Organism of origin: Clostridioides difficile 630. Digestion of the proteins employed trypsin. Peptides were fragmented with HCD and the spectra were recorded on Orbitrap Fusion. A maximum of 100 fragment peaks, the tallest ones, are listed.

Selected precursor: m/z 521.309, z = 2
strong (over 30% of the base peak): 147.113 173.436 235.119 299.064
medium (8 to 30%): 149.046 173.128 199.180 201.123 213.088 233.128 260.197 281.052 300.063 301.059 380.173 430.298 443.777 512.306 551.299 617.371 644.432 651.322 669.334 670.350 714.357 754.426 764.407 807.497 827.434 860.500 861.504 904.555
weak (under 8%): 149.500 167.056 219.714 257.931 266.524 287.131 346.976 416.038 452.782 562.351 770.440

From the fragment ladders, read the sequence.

The precursor at m/z 521.309, charge 2+, has a neutral mass of 1040.603 Da.

y ions in order from the C-terminus, measured from water plus a proton (19.018):
y1 147.113: +128.095 = K
y2 260.197: +113.084 = L/I
y4 430.298: +170.101 = a gap (could be A + V, or G + L/I, in either order)
y6 644.432: +214.134 = a gap (could be L/I + T, in either order)
y7 807.497: +163.065 = Y
y8 904.555: +97.058 = P
From the end of the y ladder to the whole peptide (MH+): 137.06 = H

Stepping through the b ions from the N-terminus, beginning from a proton (1.007):
b2 235.119: +234.112 = a gap (could be A + Y, or F + S, or H + P, in either order)
b? 669.334: +434.215 = residues left unassigned
Taking water and the last b ion from MH+ leaves 354.27 = residues left unassigned

b 669.334 plus y 430.298 differs from the neutral mass plus two protons by 57.01 = G
b 669.334 plus y 260.197 differs from the neutral mass plus two protons by 113.09 = L/I

These singly charged ions give only part of the sequence: HPY[214.134]GLLK. Mass does not tell L from I, so L stands for either.

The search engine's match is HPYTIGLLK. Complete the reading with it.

Gap 214.134 -> TI (214.132)
Total: 1040.602 Da calculated, 1040.603 Da from the precursor.

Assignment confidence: high, 99%
Annotated peaks:
147.113 → y1
235.119 → b2
260.197 → y2
380.173 → b3-H2O
430.298 → y4
443.777 → y8-H2O^2
452.782 → y8^2
512.306 → prec-H2O^2
644.432 → y6
651.322 → b6-H2O
669.334 → b6
764.407 → b7-H2O
807.497 → y7
904.555 → y8